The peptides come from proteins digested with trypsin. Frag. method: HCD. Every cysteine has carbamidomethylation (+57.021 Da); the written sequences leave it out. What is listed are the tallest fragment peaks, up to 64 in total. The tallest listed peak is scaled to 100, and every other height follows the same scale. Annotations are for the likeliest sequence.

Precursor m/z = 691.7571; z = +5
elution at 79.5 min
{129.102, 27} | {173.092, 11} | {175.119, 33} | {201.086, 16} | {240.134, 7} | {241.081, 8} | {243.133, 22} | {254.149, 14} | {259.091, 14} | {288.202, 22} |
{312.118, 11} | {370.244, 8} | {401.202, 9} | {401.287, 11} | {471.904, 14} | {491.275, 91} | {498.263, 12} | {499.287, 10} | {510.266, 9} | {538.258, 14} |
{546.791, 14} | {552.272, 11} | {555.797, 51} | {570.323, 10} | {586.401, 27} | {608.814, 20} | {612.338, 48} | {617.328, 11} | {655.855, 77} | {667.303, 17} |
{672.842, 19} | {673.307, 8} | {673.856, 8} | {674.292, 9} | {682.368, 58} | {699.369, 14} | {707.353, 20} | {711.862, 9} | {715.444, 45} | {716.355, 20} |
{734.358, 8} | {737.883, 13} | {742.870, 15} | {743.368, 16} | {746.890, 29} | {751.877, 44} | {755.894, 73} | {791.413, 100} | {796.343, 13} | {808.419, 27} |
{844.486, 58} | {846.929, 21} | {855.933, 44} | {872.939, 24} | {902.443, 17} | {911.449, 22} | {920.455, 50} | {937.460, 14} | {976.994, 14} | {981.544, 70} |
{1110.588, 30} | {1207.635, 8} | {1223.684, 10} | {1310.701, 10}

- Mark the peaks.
  * 175.119 = y1
* 288.202 = y2
* 401.287 = y3
* 586.401 = y5
* 715.444 = y6
* 844.486 = y7
* 981.544 = y8
* 491.275 = y8++
* 1110.588 = y9
* 555.797 = y9++
* 612.338 = y10++
* 1310.701 = y11
* 655.855 = y11++
* 755.894 = y13++
* 791.413 = y14++
* 855.933 = y15++
* 920.455 = y16++
* 976.994 = y17++
* 370.244 = b3
* 499.287 = b4
* 570.323 = b5
* 699.369 = b6
* 552.272 = b9++
* 608.814 = b10++
* 672.842 = b11++
* 716.355 = b12++
* 751.877 = b13++
* 808.419 = b14++
* 872.939 = b15++
* 937.460 = b16++
* 546.791 = y9-H2O++
* 682.368 = y12-H2O++
* 746.890 = y13-H2O++
* 846.929 = y15-H2O++
* 911.449 = y16-H2O++
* 240.134 = b2-NH3
* 707.353 = b12-H2O++
* 742.870 = b13-H2O++
* 743.368 = b13-NH3++
* 173.092 = EA-CO internal
* 201.086 = EA internal
* 241.081 = EE-H2O internal
* 243.133 = LE internal
* 259.091 = EE internal
* 401.202 = SALE internal

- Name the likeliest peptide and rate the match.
  KQLEAEKM(+15.99)ELQSALEEAEASLEHEEGKILR (prob. 99%)

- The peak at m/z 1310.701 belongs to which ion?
  m/z 1310.701 is y11: the last 11 residues (SLEHEEGKILR), charge 1+.